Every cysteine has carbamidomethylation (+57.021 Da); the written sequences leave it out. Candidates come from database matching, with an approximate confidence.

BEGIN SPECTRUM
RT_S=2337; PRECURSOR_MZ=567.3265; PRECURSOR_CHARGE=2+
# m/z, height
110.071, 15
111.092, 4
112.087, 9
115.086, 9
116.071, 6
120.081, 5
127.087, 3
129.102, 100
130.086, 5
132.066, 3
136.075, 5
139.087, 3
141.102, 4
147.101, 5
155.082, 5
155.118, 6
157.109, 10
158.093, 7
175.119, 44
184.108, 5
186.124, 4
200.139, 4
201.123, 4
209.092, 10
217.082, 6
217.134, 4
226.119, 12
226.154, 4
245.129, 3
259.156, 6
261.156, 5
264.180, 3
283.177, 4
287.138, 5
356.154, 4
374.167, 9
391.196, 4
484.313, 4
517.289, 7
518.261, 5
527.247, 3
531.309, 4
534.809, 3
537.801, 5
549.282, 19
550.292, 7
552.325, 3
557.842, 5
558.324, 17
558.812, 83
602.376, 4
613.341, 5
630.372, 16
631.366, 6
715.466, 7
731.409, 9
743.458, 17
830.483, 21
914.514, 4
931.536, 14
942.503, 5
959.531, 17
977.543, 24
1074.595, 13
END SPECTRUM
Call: RFVNLISER, very high
Molecular formula: C50H84N16O14; Calculated mass: 1132.6353 Da; Bond coverage: 7 of 8; Protein match: Ribosomal biogenesis protein LAS1L (LAS1L, Q9Y4W2); Neutral mass: 1132.638 Da
Fragment annotation: 112.087 -> Imm-R-17, 120.081 -> Imm-F, 157.109 -> y1-18, 158.093 -> y1-17, 175.119 -> y1, 201.123 -> int(IS), 217.082 -> int(SE), 287.138 -> y2-17, 374.167 -> y3-17, 391.196 -> y3, 517.289 -> b4, 558.324 -> p-18^2, 558.812 -> p-17^2, 602.376 -> a5, 613.341 -> b5-17, 630.372 -> b5, 715.466 -> a6, 731.409 -> y6, 743.458 -> b6, 830.483 -> b7, 931.536 -> a8, 942.503 -> b8-17, 959.531 -> b8, 977.543 -> y8

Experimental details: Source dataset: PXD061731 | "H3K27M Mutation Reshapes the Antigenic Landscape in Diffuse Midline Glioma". The sample comes from Homo sapiens. The study asks how the H3K27M histone mutation shapes HLA class I peptide presentation in paediatric diffuse midline glioma. Patient-derived H3K27M-mutant cell lines and isogenic lines with the mutant allele knocked out were profiled by immunopeptidomics, basal and after IFN-gamma stimulation. This subset holds the untreated BT245 parental and knockout samples, each as two acetonitrile fraction pools. Sample conditions: strain: BT245; material: cells; genotype: H3K27M mutant (parental); health: diffuse midline glioma, H3K27-altered; treatment: untreated; medium: tumour stem medium; extract: HLA class I immunoprecipitation (W6/32). There was no protease digestion in this experiment. Instrument and fragmentation method: Orbitrap Exploris 480, HCD.